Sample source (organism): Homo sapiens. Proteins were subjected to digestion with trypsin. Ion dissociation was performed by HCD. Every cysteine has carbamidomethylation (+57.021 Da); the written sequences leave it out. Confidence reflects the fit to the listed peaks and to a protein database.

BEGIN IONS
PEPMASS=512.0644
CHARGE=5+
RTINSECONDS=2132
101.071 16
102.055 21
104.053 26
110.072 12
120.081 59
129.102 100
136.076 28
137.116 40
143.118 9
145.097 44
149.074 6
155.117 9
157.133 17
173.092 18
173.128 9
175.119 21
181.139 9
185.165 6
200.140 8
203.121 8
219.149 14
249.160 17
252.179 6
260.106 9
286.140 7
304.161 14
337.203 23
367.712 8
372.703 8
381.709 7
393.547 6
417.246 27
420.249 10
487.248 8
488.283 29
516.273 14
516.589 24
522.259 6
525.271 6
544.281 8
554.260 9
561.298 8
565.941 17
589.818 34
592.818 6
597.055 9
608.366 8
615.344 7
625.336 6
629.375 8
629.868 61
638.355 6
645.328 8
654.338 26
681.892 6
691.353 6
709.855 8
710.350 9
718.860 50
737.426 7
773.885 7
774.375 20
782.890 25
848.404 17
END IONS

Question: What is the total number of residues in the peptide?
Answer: A total of 22 residues.

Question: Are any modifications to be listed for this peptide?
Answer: The answer is no.

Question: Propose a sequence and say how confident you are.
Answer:
- TAKGEKFVMQEEFSRDGKALER (confident, 99%)

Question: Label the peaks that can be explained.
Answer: 101.071 -> Q immonium; 102.055 -> E immonium; 104.053 -> M immonium; 120.081 -> F immonium; 145.097 -> a2+; 173.092 -> b2+; 175.119 -> y1+; 200.140 -> AK internal; 260.106 -> MQ internal; 304.161 -> y2+; 337.203 -> y6++; 372.703 -> b7-H2O++; 381.709 -> b7++; 393.547 -> y10+++; 417.246 -> y3+; 487.248 -> b5+; 488.283 -> y4+; 522.259 -> y13+++; 565.941 -> y14+++; 589.818 -> y10++; 615.344 -> b6+; 645.328 -> y11-H2O++; 654.338 -> y11++; 709.855 -> y12-H2O++; 710.350 -> y12-NH3++; 718.860 -> y12++; 773.885 -> y13-H2O++; 774.375 -> y13-NH3++; 782.890 -> y13++; 848.404 -> y14++

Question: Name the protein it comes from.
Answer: Protein disulfide-isomerase A3 (PDIA3, P30101), residues 330 to 351.

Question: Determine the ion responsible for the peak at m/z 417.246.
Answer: Peak m/z 417.246 -> y3+: the last 3 residues (LER), charge 1+.

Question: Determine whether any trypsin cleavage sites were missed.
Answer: Yes; the enzyme missed 4, after K3, K6, R15 and K18.